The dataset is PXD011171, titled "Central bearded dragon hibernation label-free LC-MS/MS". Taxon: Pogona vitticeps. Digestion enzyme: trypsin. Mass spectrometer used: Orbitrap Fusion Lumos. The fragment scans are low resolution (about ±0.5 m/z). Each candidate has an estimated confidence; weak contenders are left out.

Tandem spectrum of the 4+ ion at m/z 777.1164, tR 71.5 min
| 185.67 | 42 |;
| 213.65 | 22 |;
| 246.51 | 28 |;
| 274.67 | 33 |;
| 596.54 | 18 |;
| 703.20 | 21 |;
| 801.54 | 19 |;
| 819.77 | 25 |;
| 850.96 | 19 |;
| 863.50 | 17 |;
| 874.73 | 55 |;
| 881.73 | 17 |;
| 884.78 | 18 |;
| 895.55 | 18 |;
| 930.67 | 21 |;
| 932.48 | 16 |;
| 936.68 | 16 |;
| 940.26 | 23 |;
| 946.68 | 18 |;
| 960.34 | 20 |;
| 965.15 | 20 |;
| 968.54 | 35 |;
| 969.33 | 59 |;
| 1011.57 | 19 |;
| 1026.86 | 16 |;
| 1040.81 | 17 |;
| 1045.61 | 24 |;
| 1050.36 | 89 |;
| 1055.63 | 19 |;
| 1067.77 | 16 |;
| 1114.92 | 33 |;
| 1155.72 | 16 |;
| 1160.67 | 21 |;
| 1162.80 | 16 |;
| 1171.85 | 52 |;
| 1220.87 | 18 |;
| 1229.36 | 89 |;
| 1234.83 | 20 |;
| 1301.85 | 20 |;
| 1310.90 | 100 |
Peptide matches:
* LVSWYDNEYGYSNRVVDLMVHMASKE, probability 99%
Mods: none
Monoisotopic mass: 3104.4372 Da
Matched intensity: 51%
From protein: Glyceraldehyde-3-phosphate dehydrogenase (GAPDH, A0A6J0UNX2)
Location: 308-333
Protein's organism: Pogona vitticeps
Measured neutral mass: 3104.436 Da
Residues the ladder does not order: L1-W4, Y11-R14, V20-E26
Marked peaks:
1310.90  y22^2+
1229.36  y21^2+
1050.36  y18^2+
874.73  b14^2+
1171.85  y20^2+
968.54  y17^2+
1114.92  y19^2+
1045.61  y9
940.26  y16^2+
1160.67  y10
1301.85  y22-H2O^2+
801.54  y7
932.48  y8
1162.80  y20-H2O^2+